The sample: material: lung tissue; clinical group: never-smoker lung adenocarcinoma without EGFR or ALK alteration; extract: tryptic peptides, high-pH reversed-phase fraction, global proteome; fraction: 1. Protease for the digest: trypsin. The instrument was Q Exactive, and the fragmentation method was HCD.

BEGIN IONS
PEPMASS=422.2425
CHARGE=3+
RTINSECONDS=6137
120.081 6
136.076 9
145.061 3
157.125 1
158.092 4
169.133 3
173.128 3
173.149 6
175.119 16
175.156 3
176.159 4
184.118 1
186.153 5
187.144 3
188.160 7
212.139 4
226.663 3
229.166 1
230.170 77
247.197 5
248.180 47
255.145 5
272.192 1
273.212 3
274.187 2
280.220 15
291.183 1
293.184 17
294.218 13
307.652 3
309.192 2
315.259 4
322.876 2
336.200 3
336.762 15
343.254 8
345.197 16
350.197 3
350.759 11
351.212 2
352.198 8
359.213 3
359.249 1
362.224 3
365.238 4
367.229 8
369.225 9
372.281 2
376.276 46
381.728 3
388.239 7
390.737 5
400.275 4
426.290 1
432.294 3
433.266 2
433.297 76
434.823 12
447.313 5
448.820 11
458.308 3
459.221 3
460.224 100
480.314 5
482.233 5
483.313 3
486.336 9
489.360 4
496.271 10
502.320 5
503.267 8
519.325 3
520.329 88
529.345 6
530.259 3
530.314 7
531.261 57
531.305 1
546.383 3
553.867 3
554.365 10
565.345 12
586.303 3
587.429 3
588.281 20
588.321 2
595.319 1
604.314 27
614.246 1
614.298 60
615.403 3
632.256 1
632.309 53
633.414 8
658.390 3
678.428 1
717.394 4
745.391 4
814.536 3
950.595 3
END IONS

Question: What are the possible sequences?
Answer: (tmt)-DDATLSGK(tmt)
Reliability: secure, 99%

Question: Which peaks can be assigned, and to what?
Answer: 376.276 is y1, 433.297 is y2, 520.329 is y3, 633.414 is y4, 345.197 is b1, 460.224 is b2, 531.261 is b3, 632.309 is b4, 745.391 is b5, 359.249 is y1-NH3, 502.320 is y3-H2O, 615.403 is y4-H2O, 614.298 is b4-H2O, 503.267 is a3, 604.314 is a4, 717.394 is a5, 145.061 is SG internal, 230.170 is whole tag

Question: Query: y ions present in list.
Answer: y1, y2, y3 and y4.

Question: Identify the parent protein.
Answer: 28 kDa heat- and acid-stable phosphoprotein (PDAP1, Q13442), residues 165 to 172.

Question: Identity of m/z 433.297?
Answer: Peak m/z 433.297 -> y2: the last 2 residues (GK), charge 1+.

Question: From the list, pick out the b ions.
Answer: b1, b2, b3, b4 and b5.